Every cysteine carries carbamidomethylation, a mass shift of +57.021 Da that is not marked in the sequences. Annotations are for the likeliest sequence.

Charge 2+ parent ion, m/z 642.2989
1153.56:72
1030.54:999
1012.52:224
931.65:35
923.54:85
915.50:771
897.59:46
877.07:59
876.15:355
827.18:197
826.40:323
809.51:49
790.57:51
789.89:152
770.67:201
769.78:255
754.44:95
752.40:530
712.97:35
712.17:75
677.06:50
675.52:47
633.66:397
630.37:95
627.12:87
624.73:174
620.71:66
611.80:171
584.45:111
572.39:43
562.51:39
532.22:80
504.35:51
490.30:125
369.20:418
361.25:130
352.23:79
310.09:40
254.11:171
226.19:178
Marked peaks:
y8: 1030.54
y7: 915.50
y6: 752.40
b3: 369.20
precursor-H2O++: 633.66
y8-H2O: 1012.52
a2: 226.19
b2: 254.11
y3: 361.25
y4: 490.30
b5-NH3: 630.37
b7: 923.54
b4: 532.22
b3-NH3: 352.23
a4: 504.35
y9++: 572.39
Putative IDs:
1. [Delta:H(2)C(2)]-NLDYDFESVR (0.80)
Measured neutral mass: 1282.583 Da

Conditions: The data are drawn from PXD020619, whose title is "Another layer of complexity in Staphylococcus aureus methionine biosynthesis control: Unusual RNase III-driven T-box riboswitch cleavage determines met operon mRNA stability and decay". This one is from Staphylococcus aureus subsp. aureus str. Newman. Sample details: strain: Newman; material: cells; medium: chemically defined medium without methionine; treatment: methionine addition after methionine deprivation; dose: 10 mM methionine. The proteins had been digested by trypsin. Low-resolution MS/MS; allow 0.5 m/z on fragment masses.